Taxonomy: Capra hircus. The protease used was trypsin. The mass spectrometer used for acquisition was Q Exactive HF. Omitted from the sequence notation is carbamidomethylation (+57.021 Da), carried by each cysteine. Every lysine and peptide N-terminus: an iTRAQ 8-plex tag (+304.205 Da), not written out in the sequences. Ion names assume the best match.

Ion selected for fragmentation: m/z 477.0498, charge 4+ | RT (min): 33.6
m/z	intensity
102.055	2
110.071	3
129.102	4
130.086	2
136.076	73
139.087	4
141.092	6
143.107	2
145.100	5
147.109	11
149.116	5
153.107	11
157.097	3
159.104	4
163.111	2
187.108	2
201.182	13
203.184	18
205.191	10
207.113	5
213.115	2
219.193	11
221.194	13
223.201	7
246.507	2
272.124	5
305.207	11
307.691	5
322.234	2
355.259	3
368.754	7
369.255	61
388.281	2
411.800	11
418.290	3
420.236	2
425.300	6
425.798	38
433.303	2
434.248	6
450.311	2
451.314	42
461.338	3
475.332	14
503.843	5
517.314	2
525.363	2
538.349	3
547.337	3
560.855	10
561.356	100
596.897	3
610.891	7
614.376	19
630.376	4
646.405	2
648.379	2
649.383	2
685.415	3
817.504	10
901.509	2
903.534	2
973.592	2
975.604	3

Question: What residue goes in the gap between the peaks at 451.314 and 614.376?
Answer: That is a gap of 163.062, so it matches tyrosine (Y) (residue mass 163.063).

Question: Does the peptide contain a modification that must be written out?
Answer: No, there is none to report.

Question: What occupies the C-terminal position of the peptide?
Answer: It is lysine (K).

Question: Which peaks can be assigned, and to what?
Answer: 451.314 = y1, 614.376 = y2, 307.691 = y2++, 685.415 = y3, 369.255 = b1++, 425.798 = b2++, 475.332 = b3++, 503.843 = b4++, 561.356 = b5++, 610.891 = b6++, 646.405 = b7++, 433.303 = y1-H2O, 129.102 = int(VG-CO), 157.097 = int(VG), 272.124 = int(VGD), 136.076 = Y immonium, 305.207 = intact tag

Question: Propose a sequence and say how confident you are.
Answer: KIVGDVAYK, 0.99

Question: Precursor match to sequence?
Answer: That is an error of -8.5 ppm, since the calculated m/z is 477.0539.

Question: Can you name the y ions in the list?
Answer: y1, y2 and y3.

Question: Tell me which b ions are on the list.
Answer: b1, b2, b3, b4, b5, b6 and b7.

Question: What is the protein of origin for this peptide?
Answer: C-1-tetrahydrofolate synthase, cytoplasmic (MTHFD1, A0A452DNI3), residues 251 to 259; the same sequence is also encoded elsewhere (other genes: 3).